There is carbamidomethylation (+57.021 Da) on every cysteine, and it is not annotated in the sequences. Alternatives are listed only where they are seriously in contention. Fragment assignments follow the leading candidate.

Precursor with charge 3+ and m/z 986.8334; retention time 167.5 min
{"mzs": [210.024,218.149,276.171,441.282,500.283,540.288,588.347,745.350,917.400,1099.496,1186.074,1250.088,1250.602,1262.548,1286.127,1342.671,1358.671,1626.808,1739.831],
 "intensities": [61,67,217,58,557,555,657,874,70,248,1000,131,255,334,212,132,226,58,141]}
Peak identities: 218.149 y(2) +AK; 745.350 y(6); 917.400 y(8) +GD; 1358.671 y(12); 1739.831 y(16); 1186.074 y(21)^2; 1250.088 y(23)^2 +GA; 276.171 b(2) +FK; 588.347 b(6); 500.283 b(5)-NH3
What it could be:
1. FKLAGAPLYEEPNAVAIEKGDPEWDAK - probable
Mods: none
Elemental formula: C136H204N32O42
Error: -0.9 ppm
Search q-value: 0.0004
Protein match: Amino acid ABC transporter, periplasmic amino acid-binding protein (PP_0657, Q88Q41)
Taxon: Pseudomonas putida
Measured neutral mass: 2957.478 Da

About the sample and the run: The sample was obtained from Pseudomonas putida KT2440. Experimental condition: strain: PaW85 (KT2440 isogenic); material: whole cells; genotype: wild type; medium: M9 glucose + casamino acids; time: mid-log phase. Peptides were generated by digestion with trypsin. Acquired on LTQ Orbitrap XL.